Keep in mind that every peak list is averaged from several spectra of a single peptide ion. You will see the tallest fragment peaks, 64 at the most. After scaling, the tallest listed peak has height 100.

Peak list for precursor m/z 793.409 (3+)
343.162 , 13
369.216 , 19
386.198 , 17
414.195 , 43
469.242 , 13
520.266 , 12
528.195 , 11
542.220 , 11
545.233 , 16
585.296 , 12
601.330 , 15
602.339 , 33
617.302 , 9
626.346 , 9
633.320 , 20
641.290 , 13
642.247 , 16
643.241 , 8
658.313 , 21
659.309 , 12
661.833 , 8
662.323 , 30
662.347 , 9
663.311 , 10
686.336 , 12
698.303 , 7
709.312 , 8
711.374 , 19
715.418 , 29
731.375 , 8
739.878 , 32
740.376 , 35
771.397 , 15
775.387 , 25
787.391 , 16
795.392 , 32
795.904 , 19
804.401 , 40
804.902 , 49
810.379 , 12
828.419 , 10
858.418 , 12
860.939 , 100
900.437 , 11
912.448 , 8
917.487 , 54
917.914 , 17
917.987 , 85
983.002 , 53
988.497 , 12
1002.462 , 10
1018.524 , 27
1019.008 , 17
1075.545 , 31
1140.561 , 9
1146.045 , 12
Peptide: VENAMLLEGVGTVEHLTSSVHR
Probability correct: 99%
Calculated monoisotopic mass: 2377.2060 Da | Matched intensity: 68%
Assigned peaks:
- y16++, 860.94
- y17++ iso1, 917.99
- y17++, 917.49
- y18++, 983.00
- y15++ iso1, 804.90
- b4, 414.20
- y15++, 804.40
- y14++ iso1, 740.38
- y15-H2O++, 795.39
- y14++, 739.88
- y20++, 1075.55
- y19++, 1018.52
- b6, 658.31
- y11++, 633.32
- y13++, 711.37
- y15-NH3++, 795.90
- a4, 386.20
- parent-H2O+++, 787.39
- b5, 545.23
- b7, 771.40
- b3, 343.16
- b6-NH3, 641.29
- y5, 585.30
- b6 iso1, 659.31
- y6, 686.34
- b5-NH3, 528.20
- b8, 900.44
- y14-NH3++, 731.38
- y12++, 661.83

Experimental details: Species of origin: Zea mays. The method of fragmentation was CID.